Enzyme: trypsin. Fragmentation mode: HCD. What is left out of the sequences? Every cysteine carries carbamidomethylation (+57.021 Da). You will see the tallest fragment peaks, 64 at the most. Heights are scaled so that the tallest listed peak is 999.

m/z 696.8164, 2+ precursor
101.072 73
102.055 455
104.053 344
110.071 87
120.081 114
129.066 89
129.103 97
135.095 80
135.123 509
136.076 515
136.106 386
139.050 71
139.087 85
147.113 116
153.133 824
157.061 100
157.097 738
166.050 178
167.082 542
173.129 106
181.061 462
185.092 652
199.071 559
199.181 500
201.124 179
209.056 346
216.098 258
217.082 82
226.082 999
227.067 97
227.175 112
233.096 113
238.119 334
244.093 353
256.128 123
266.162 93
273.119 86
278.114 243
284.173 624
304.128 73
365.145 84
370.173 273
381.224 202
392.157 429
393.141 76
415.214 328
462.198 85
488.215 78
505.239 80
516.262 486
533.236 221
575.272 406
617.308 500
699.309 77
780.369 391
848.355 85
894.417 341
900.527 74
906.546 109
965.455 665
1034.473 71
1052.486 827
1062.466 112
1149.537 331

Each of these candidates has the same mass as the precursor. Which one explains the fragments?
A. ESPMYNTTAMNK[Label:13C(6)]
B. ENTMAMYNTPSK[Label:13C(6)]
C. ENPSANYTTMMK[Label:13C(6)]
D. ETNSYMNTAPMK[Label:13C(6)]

C fits best. b and y ions matched to peaks: 2 for A, 4 for B, 12 for C and 3 for D.

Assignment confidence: 99%
Fragment assignments:
  153.133 y1
  284.173 y2
  415.214 y3
  516.262 y4
  617.308 y5
  780.369 y6
  894.417 y7
  965.455 y8
  1052.486 y9
  1149.537 y10
  575.272 y10²⁺
  244.093 b2
  135.123 y1-H2O
  136.106 y1-NH3
  266.162 y2-H2O
  1034.473 y9-H2O
  226.082 b2-H2O
  227.067 b2-NH3
  102.055 a1
  216.098 a2
  157.097 int(PS-CO)
  167.082 int(PS-H2O)
  185.092 int(PS)
  233.096 int(TM)
  238.119 int(PSA-H2O)
  256.128 int(PSA)
  273.119 int(SAN)
  278.114 int(NY)
  370.173 int(NPSA)
  533.236 int(PSANY)
  104.053 imm. M
  136.076 imm. Y